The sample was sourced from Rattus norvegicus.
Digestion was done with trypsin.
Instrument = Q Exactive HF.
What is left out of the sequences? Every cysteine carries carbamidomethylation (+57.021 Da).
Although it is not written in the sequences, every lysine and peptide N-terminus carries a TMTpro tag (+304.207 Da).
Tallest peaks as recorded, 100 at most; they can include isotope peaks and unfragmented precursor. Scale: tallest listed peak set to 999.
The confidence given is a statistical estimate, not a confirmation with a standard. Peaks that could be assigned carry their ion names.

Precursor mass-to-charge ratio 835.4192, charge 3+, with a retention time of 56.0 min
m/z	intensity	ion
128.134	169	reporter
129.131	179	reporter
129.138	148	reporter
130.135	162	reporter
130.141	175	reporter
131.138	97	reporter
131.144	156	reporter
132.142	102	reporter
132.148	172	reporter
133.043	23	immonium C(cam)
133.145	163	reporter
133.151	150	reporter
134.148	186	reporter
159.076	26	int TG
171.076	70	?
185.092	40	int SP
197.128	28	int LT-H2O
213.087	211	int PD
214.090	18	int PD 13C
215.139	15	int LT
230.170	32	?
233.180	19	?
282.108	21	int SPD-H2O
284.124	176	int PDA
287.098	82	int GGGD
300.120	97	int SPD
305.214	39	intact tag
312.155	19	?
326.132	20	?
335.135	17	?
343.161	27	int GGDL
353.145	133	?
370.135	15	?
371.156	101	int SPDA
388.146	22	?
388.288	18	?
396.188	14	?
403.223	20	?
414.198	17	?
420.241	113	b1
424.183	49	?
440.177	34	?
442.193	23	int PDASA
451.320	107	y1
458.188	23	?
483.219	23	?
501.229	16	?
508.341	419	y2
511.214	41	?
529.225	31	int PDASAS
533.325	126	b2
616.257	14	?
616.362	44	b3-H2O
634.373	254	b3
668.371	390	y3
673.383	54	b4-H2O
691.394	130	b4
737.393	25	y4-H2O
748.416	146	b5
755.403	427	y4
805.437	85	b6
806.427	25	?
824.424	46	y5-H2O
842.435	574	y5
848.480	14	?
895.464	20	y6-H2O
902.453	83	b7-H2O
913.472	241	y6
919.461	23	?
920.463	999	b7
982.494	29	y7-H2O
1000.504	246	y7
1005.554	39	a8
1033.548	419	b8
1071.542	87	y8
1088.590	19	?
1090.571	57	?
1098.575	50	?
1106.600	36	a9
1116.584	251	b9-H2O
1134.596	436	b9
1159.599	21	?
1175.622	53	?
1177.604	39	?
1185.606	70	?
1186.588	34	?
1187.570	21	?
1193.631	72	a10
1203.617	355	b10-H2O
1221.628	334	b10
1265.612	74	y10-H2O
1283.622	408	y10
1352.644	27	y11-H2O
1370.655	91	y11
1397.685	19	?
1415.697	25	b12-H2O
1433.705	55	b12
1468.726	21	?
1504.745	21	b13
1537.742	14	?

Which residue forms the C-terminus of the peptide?
K = lysine.

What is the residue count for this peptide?
20 residues long.

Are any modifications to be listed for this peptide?
The answer is no.

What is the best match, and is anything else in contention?
DLTGGGDLTSPDASASSCGK
Reliability: 99%

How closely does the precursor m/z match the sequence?
The m/z calculates to 835.4192, so the error is 0.0 ppm.

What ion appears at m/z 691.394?
For m/z 691.394, the assignment is b4: the first 4 residues (DLTG), charge 1+.

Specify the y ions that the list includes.
y1, y2, y3, y4, y5, y6, y7, y8, y10 and y11.

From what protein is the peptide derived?
Neurabin-1 (Ppp1r9a, O35867), residues 363 to 382.